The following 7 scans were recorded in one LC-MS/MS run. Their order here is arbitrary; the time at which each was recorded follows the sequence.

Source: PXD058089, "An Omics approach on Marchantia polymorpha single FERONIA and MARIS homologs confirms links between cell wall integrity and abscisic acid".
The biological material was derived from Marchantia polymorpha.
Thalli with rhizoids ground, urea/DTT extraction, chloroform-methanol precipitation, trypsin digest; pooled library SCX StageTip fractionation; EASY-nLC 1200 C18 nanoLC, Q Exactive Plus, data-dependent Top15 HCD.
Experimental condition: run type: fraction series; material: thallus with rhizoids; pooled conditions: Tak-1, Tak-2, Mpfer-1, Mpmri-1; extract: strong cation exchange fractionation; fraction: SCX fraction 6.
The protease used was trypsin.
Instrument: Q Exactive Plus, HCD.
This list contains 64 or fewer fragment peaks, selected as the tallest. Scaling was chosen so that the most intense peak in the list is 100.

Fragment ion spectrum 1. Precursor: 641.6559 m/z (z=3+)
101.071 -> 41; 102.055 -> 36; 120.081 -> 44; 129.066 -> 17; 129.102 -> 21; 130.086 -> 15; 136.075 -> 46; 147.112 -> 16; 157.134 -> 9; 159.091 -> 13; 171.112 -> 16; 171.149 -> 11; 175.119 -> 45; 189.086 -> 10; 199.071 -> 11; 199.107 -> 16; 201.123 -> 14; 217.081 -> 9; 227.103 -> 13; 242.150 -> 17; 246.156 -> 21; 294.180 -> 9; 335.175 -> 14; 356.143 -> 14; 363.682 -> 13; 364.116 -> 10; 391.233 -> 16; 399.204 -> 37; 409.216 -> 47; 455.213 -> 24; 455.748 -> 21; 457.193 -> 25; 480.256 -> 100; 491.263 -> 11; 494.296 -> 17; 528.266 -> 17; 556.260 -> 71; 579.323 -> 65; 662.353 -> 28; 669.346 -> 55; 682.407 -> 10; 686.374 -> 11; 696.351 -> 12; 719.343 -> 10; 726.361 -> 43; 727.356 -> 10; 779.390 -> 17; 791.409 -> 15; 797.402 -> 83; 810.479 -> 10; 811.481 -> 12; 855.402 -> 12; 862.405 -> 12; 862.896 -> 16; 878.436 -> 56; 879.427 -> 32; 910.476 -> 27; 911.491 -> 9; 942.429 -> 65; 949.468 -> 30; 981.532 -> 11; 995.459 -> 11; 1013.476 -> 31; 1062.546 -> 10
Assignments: 175.119 y1, 246.156 y2, 409.216 y3, 480.256 y4, 579.323 y5, 726.361 y6, 363.682 y6^2+, 855.402 y7, 942.429 y8, 1013.476 y9, 199.107 b2, 457.193 b4, 556.260 b5, 669.346 b6, 797.402 b7, 910.476 b8, 981.532 b9, 791.409 y7-CH4SO, 878.436 y8-CH4SO, 949.468 y9-CH4SO, 995.459 y9-H2O, 779.390 b7-H2O, 171.112 a2, 528.266 a5, 189.086 int SE-CO, 199.071 int SE-H2O, 217.081 int SE, 227.103 int PE, 242.150 int IQ, 356.143 int PEE, 364.116 int SEM(+15.99), 455.213 int PEEV, 696.351 int PEEVIQ, 101.071 imm Q, 102.055 imm E, 136.075 imm Y
ID: TPEEVIQIASEM(+15.99)VAYAR [98%]
Eluted at 86.0 min

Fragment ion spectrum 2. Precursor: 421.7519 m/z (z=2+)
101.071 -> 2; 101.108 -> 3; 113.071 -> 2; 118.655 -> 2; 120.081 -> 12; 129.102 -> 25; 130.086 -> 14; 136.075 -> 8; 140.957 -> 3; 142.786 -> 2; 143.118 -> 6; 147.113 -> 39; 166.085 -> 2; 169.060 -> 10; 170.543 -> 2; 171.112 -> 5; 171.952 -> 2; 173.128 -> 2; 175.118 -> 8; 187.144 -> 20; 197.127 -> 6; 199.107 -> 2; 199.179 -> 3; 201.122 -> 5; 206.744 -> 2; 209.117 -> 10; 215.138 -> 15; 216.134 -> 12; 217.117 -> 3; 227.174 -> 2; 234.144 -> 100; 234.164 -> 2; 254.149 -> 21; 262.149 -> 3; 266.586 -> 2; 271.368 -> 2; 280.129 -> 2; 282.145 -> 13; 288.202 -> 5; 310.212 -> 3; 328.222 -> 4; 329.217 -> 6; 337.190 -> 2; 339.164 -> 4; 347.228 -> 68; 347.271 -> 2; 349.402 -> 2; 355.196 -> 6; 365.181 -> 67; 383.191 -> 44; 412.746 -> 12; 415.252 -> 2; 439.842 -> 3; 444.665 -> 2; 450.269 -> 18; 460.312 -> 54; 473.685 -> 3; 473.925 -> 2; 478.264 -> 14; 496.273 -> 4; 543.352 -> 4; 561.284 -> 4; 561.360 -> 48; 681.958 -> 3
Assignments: 147.113 y1, 234.144 y2, 347.228 y3, 460.312 y4, 561.360 y5, 169.060 b2, 282.145 b3, 383.191 b4, 496.273 b5, 129.102 y1-H2O, 130.086 y1-NH3, 216.134 y2-H2O, 217.117 y2-NH3, 329.217 y3-H2O, 543.352 y5-H2O, 365.181 b4-H2O, 478.264 b5-H2O, 254.149 a3, 355.196 a4, 412.746 precursor-H2O^2+, 143.118 int GL-CO, 171.112 int GL, 173.128 int LS-CO, 187.144 int LT-CO, 197.127 int LT-H2O, 199.179 int LL-CO, 201.122 int LS, 215.138 int LT, 227.174 int LL, 310.212 int LTL-H2O, 328.222 int LTL, 415.252 int TLLS, 101.071 imm Q, 101.108 imm K
ID: (-17.03)-QGLTLLSK [99%]
Eluted at 78.5 min

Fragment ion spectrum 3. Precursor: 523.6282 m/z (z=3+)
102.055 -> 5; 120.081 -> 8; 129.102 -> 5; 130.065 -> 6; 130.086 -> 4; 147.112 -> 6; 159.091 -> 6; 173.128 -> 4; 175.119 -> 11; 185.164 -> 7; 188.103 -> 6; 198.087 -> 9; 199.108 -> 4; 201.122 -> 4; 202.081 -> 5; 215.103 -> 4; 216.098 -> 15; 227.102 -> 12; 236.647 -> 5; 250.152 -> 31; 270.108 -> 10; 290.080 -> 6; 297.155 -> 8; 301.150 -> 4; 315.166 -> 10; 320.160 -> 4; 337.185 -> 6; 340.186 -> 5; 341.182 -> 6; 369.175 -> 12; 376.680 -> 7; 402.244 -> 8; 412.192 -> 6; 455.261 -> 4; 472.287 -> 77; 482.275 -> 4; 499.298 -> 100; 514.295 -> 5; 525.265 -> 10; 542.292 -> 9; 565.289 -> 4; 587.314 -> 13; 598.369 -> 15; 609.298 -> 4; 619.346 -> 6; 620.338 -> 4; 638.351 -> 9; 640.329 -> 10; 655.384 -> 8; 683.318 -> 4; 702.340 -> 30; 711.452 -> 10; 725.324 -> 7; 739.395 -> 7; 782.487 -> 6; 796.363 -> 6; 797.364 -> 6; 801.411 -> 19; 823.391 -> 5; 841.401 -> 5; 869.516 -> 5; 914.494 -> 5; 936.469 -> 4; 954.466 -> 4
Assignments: 175.119 y1, 472.287 y4, 236.647 y4^2+, 587.314 y5, 702.340 y6, 801.411 y7, 914.494 y8, 514.295 y9^2+, 201.122 b2, 315.166 b3, 542.292 b6, 655.384 b7, 455.261 y4-NH3, 619.346 y12-NH3^2+, 297.155 b3-H2O, 525.265 b6-NH3, 638.351 b7-NH3, 173.128 a2, 301.150 int SNV
ID: ISNVAGIIVDDPSLR [99%]
Eluted at 81.6 min

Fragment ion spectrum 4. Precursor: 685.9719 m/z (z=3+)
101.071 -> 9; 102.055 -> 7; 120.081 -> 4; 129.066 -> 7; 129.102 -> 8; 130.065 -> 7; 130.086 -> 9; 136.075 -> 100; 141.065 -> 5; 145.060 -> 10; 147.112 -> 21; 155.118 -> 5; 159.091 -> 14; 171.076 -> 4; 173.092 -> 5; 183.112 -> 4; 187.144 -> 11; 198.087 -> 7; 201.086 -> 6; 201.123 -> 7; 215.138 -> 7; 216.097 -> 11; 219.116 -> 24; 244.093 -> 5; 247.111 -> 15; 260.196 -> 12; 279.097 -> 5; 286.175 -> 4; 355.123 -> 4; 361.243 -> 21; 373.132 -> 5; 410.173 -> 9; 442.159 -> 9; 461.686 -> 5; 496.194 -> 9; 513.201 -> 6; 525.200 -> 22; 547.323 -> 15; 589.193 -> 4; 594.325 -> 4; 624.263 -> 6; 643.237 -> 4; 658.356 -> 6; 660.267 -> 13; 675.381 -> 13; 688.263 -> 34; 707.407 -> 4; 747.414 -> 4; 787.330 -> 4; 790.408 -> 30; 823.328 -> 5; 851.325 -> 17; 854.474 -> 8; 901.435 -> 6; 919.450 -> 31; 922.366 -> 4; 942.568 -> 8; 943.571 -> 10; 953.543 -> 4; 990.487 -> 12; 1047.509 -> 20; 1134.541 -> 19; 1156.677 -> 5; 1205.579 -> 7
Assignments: 147.112 y1, 260.196 y2, 361.243 y3, 547.323 y4, 675.381 y5, 790.408 y6, 919.450 y7, 990.487 y8, 1047.509 y9, 1134.541 y10, 1205.579 y11, 247.111 b2, 410.173 b3, 525.200 b4, 688.263 b5, 851.325 b6, 922.366 b7, 129.102 y1-H2O, 130.086 y1-NH3, 658.356 y5-NH3, 901.435 y7-H2O, 183.112 b2-CH4SO, 624.263 b5-CH4SO, 787.330 b6-CH4SO, 219.116 a2, 660.267 a5, 823.328 a6, 129.066 int GA, 145.060 int SG, 173.092 int AE-CO, 187.144 int TL-CO, 198.087 int ASG-H2O, 201.086 int AE, 215.138 int TL, 216.097 int ASG, 244.093 int DQ, 279.097 int YD, 355.123 int EDQ-H2O, 373.132 int EDQ, 442.159 int YDY, 513.201 int DYYA, 101.071 imm Q, 102.055 imm E, 136.075 imm Y, 159.091 imm W
ID: M(+15.99)VYDYYASGAEDQWTLK [99%]
Probable second peptide in the scan: SDSQVFLFVNSK [z=2] - 594.325 y5, 707.407 y6, 854.474 y7, 953.543 y8
Eluted at 80.2 min

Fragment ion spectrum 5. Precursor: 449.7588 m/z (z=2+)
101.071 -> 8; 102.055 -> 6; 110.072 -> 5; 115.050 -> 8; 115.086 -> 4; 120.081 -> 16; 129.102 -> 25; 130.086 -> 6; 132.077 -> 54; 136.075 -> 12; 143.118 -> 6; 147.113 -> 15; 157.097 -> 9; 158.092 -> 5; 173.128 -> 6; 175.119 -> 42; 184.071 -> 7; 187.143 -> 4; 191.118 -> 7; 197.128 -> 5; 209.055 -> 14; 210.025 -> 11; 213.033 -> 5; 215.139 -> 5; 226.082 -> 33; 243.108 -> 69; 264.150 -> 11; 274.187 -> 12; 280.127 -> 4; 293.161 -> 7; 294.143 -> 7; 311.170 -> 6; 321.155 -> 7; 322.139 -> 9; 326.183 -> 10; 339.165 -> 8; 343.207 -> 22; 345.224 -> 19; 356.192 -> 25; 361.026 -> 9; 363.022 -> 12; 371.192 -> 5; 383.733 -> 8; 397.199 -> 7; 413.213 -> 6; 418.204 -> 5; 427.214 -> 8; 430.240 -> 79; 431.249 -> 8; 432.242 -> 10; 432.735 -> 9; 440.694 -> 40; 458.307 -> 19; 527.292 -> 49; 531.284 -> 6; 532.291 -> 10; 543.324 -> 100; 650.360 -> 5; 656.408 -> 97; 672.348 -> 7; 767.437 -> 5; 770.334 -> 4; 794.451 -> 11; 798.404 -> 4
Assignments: 175.119 y1, 343.207 y3, 430.240 y4, 543.324 y5, 656.408 y6, 243.108 b2, 356.192 b3, 158.092 y1-NH3, 326.183 y3-NH3, 413.213 y4-NH3, 767.437 y7-NH3, 383.733 y7-H2O^2+, 226.082 b2-NH3, 339.165 b3-NH3, 101.071 imm Q
ID: NQLISPAR [99%]
Eluted at 31.0 min

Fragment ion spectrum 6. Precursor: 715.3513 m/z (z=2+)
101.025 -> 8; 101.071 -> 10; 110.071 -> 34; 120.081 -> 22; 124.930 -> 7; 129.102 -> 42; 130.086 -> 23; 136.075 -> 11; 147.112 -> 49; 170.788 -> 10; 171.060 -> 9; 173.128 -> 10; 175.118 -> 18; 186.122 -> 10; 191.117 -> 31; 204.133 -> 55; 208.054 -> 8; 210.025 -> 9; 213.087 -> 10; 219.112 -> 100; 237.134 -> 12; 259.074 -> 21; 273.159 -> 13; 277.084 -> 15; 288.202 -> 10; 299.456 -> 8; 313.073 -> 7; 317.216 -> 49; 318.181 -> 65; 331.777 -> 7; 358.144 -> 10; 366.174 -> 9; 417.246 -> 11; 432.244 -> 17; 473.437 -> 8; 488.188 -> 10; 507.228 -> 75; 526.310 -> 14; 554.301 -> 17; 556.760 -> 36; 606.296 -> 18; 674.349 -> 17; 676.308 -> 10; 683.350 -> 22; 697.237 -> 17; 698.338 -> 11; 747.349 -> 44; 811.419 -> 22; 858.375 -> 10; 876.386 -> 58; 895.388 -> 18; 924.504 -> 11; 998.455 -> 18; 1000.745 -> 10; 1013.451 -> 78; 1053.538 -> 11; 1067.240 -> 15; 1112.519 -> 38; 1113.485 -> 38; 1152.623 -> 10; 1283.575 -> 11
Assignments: 147.112 y1, 204.133 y2, 317.216 y3, 432.244 y4, 676.308 y6, 747.349 y7, 876.386 y8, 1013.451 y9, 507.228 y9^2+, 1112.519 y10, 556.760 y10^2+, 606.296 y11^2+, 219.112 b2, 318.181 b3, 417.246 b4, 554.301 b5, 683.350 b6, 998.455 b9, 1113.485 b10, 1283.575 b12, 129.102 y1-H2O, 130.086 y1-NH3, 186.122 y2-H2O, 858.375 y8-H2O, 191.117 a2, 526.310 a5, 237.134 int VH, 366.174 int VHE, 110.071 imm H, 120.081 imm F
ID: AFVVHEAEDDLGK [99%]
Eluted at 53.3 min

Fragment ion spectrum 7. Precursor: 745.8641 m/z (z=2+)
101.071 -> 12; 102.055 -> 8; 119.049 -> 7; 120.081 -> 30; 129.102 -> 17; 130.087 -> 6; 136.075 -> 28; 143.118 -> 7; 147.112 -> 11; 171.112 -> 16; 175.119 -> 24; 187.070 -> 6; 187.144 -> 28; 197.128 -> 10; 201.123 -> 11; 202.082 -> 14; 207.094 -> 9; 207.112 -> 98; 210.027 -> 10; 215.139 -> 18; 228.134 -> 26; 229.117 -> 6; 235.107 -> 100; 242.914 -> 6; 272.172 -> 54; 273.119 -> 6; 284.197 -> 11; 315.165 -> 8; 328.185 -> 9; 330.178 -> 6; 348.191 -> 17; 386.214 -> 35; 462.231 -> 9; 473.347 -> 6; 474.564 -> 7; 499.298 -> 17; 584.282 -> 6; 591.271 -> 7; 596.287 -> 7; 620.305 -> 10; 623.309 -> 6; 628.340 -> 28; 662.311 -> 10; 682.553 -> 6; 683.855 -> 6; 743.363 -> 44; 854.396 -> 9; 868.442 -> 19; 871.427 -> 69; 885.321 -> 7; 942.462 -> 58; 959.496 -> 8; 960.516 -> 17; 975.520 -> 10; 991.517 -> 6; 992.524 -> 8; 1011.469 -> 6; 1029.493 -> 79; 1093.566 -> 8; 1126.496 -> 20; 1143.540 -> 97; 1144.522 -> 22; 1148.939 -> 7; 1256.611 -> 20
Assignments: 175.119 y1, 272.172 y2, 386.214 y3, 499.298 y4, 628.340 y5, 743.363 y6, 871.427 y7, 942.462 y8, 1029.493 y9, 1143.540 y10, 1256.611 y11, 235.107 b2, 348.191 b3, 462.231 b4, 620.305 b6, 854.396 y7-NH3, 330.178 b3-H2O, 207.112 a2, 202.082 int NS, 228.134 int IN, 273.119 int NSA, 315.165 int INS, 101.071 imm Q, 102.055 imm E, 120.081 imm F
ID: SFINSAQDEINPR [99%]
Eluted at 66.1 min